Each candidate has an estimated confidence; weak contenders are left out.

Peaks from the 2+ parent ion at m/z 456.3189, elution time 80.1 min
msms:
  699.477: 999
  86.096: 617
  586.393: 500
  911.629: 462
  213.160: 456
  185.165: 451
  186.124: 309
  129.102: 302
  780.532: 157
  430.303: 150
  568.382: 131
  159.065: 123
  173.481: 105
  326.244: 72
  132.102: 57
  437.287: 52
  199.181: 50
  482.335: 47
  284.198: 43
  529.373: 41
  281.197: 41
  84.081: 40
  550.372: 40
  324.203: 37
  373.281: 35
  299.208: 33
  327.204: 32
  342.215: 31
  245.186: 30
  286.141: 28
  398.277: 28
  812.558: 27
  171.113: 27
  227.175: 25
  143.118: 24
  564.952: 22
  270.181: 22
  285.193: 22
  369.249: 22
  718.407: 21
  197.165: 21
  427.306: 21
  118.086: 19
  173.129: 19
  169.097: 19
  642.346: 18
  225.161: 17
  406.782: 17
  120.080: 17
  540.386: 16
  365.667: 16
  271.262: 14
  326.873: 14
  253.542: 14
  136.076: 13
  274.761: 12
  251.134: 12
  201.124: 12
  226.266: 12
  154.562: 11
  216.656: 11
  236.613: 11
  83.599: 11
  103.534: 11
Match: VLIGVGKLL
Chance of being right: 99%
Monoisotopic mass: 910.6215 Da
Bond coverage: 8 of 8
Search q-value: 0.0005
Protein match: Splicing factor 3B subunit 3 (SF3B3, Q15393)
Measured neutral mass: 910.623 Da
Residues whose order the peaks leave open: none
Peak annotations: 132.102 y1+; 245.186 y2+; 373.281 y3+; 430.303 y4+; 529.373 y5+; 586.393 y6+; 699.477 y7+; 812.558 y8+; 406.782 y8++; 213.160 b2+; 326.244 b3+; 482.335 b5+; 780.532 b8+; 227.175 y2-H2O+; 185.165 a2+; 911.629 precursor+; 143.118 int(IG-CO); 171.113 int(IG); 186.124 int(GK); 270.181 int(IGV); 284.198 int(LIG); 285.193 int(VGK); 299.208 int(GKL); 327.204 int(IGVG); 342.215 int(GVGK); 398.277 int(VGKL); 84.081 imm. K-NH3; 86.096 imm. L/I

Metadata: In terms of species, the sample is from Homo sapiens. Experimental condition: run type: fraction series; strain: SK-N-MC expressing HLA-A*02:01; material: cells; health: Ewing sarcoma; treatment: untreated; extract: HLA class I peptides (bb7.2 immunoprecipitation); fraction: 2. Peptides analyzed as is, no protease digest. Run on Orbitrap Fusion.